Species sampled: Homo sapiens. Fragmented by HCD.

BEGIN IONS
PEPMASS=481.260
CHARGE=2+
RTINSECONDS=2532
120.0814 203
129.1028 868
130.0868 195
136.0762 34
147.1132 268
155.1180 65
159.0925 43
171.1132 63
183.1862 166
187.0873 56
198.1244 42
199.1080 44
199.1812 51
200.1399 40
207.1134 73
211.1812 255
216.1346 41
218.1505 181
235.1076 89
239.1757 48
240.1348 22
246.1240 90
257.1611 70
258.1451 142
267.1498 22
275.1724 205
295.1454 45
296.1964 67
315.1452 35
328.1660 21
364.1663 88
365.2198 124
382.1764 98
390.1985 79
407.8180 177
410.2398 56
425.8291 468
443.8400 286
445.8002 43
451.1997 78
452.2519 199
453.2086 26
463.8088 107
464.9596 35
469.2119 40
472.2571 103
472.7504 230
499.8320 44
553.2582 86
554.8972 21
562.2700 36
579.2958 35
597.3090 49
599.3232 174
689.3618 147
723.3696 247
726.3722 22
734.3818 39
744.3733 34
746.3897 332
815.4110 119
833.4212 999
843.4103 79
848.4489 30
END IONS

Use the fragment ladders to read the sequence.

Precursor m/z = 481.260, charge = 2+, neutral mass = 960.505 Da.

Start at 19.018 (water plus a proton) and follow the y series from the C-terminus:
y1 147.1132: +128.0954 = K
y2 218.1505: +71.0373 = A
y3 365.2198: +147.0693 = F
y4 452.2519: +87.0321 = S
y5 599.3232: +147.0713 = F
y6 746.3897: +147.0665 = F
y7 833.4212: +87.0315 = S
From: last y ion; to: whole peptide (MH+); difference: 128.09 = K

We read the b series from the N-terminus, starting from a proton (1.007):
b2 216.1346: +215.1273 = a gap that could be K + S
b? 597.3090: +381.1744 = a gap that this step does not resolve
b? 744.3733: +147.0643 = F
b? 815.4110: +71.0377 = A
MH+ less water exceeds the last b ion by 128.09, corresponding to K

The peptide assignment is KSFFSFAK, for which the calculated mass is 960.507 Da.

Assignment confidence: strong
Annotated peaks: y1 (147.1132) | y2 (218.1505) | y3 (365.2198) | y4 (452.2519) | y5 (599.3232) | y6 (746.3897) | y7 (833.4212) | b2 (216.1346) | b5 (597.3090) | b6 (744.3733) | b7 (815.4110) | y1-H2O (129.1028) | y1-NH3 (130.0868) | y2-H2O (200.1399) | b2-H2O (198.1244) | b2-NH3 (199.1080) | b5-H2O (579.2958) | precursor-H2O(2+) (472.2571) | precursor-NH3(2+) (472.7504) | internal SF-CO (207.1134) | internal SF (235.1076) | internal FF-CO (267.1498) | internal FF (295.1454) | internal SFF-H2O (364.1663) | internal SFF (382.1764) | internal SFFS (469.2119) | Imm-F (120.0814)